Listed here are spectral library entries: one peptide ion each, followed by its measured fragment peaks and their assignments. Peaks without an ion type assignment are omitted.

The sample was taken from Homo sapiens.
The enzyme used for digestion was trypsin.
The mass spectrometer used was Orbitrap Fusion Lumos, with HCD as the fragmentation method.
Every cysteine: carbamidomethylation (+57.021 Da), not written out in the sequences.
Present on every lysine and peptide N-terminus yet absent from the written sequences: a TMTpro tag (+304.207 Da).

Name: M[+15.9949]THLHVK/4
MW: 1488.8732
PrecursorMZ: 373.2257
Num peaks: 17
110.071 100 imm. H
305.214 41 intact tag
336.676 3 b3-H2O(2+)
344.227 7 y3(2+)
345.682 13 b3(2+)
352.198 5 int(THL)
451.320 75 y1
452.250 8 b1
489.299 11 b2-CH4SO
550.388 18 y2
553.297 7 b2
626.358 19 b3-CH4SO
662.360 4 a3
687.447 8 y3
690.356 12 b3
739.442 11 b4-CH4SO
803.440 6 b4
Confidence: very high, 99%